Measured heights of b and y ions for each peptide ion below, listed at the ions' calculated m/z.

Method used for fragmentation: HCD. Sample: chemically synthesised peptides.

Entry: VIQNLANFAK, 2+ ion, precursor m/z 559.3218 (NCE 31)
(147.1128,33) y_1+
(213.1598,44) b_2+
(218.1499,17) y_2+
(332.1949,4) y_6++
(341.2183,15) b_3+
(365.2183,20) y_3+
(453.2456,11) y_8++
(455.2613,9) b_4+
(479.2613,28) y_4+
(550.2984,71) y_5+
(568.3453,6) b_5+
(663.3824,32) y_6+
(777.4254,79) y_7+
(905.4839,100) y_8+
(1018.5680,10) y_9+

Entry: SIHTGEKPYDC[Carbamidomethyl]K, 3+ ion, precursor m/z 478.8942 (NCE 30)
(147.1128,26) y_1+
(201.1234,16) b_2+
(307.1435,100) y_2+
(338.1823,37) b_3+
(341.6469,81) y_5++
(377.1981,13) b_7++
(422.1704,14) y_3+
(498.7264,16) y_8++
(549.2502,56) y_9++
(564.7697,11) b_10++
(585.2337,21) y_4+
(617.7797,80) y_10++
(625.2940,20) b_6+
(682.2865,77) y_5+
(753.3890,10) b_7+
(996.4455,9) y_8+

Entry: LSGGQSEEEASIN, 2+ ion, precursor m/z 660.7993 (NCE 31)
(133.0608,100) y_1+
(201.1234,14) b_2+
(246.1448,28) y_2+
(258.1448,1) b_3+
(315.1663,3) b_4+
(333.1768,5) y_3+
(404.2140,3) y_4+
(443.2249,11) b_5+
(530.2569,7) b_6+
(533.2566,2) y_5+
(659.2995,10) b_7+
(662.2991,1) y_6+
(788.3421,15) b_8+
(917.3847,17) b_9+
(988.4218,13) b_10+
(1075.4539,12) b_11+
(1188.5378,2) b_12+

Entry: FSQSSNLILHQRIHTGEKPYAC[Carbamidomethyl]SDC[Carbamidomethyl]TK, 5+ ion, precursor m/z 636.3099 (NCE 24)
(147.1128,17) y_1+
(235.1077,100) b_2+
(363.1663,10) b_3+
(408.1911,9) y_3+
(551.2206,17) y_9++
(684.3193,20) y_17+++
(730.0056,32) y_18+++
(764.3574,22) b_7+
(767.7003,53) y_19+++
(805.3950,35) y_20+++
(939.1253,23) y_24+++

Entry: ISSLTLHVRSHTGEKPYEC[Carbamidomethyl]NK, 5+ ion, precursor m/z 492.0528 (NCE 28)
(147.1128,18) y_1+
(201.1234,29) b_2+
(288.1554,4) b_3+
(405.6762,28) y_6++
(421.1864,5) y_3+
(469.7237,8) y_7++
(550.2290,5) y_4+
(562.7557,5) y_9++
(568.9423,15) y_14+++
(614.6285,46) y_15+++
(652.3232,47) y_16+++
(686.0058,100) y_17+++
(713.2923,6) y_5+
(723.7005,51) y_18+++
(752.7112,10) y_19+++
(810.3451,19) y_6+

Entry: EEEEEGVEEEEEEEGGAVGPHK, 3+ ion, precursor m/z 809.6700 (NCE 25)
(147.1128,4) y_1+
(259.0925,49) b_2+
(284.1717,2) y_2+
(361.7008,2) y_8++
(381.2245,6) y_3+
(388.1351,17) b_3+
(426.2221,2) y_9++
(438.2459,25) y_4+
(490.7434,3) y_10++
(517.1777,6) b_4+
(537.3143,7) y_5+
(555.2647,2) y_11++
(608.3515,2) y_6+
(619.7860,4) y_12++
(646.2202,6) b_5+
(665.3729,6) y_7+
(684.3073,9) y_13++
(703.2417,2) b_6+
(722.3944,22) y_8+
(748.8286,18) y_14++
(802.3101,8) b_7+
(813.3499,66) y_15++
(851.4370,14) y_9+
(862.8841,14) y_16++
(891.3948,100) y_17++
(931.3527,6) b_8+
(955.9161,53) y_18++
(980.4796,11) y_10+
(1020.4374,22) y_19++
(1060.3953,4) b_9+
(1084.9587,23) y_20++
(1109.5222,10) y_11+
(1189.4379,3) b_10+
(1238.5648,7) y_12+
(1367.6074,6) y_13+
(1496.6499,2) y_14+
(1625.6925,3) y_15+

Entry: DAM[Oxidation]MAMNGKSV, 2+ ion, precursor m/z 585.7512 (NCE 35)
(118.0863,23) y_1+
(187.0713,28) b_2+
(205.1183,32) y_2+
(333.2133,16) y_3+
(334.1067,100) b_3+
(390.2347,21) y_4+
(465.1472,12) b_4+
(504.2776,27) y_5+
(536.1843,14) b_5+
(635.3181,24) y_6+
(706.3552,36) y_7+
(837.3957,23) y_8+
(984.4311,5) y_9+

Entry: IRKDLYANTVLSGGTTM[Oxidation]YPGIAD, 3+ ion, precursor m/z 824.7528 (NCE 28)
(134.0448,26) y_1+
(205.0819,56) y_2+
(472.2402,88) y_5+
(587.8326,25) b_10++
(635.3035,13) y_6+
(644.3746,20) b_11++
(687.8906,10) b_12++
(845.9598,17) b_16++
(919.4775,73) b_17++
(1001.0092,100) b_18++
(1078.0463,81) b_20++
(1134.5883,30) b_21++
(1174.6578,15) b_10+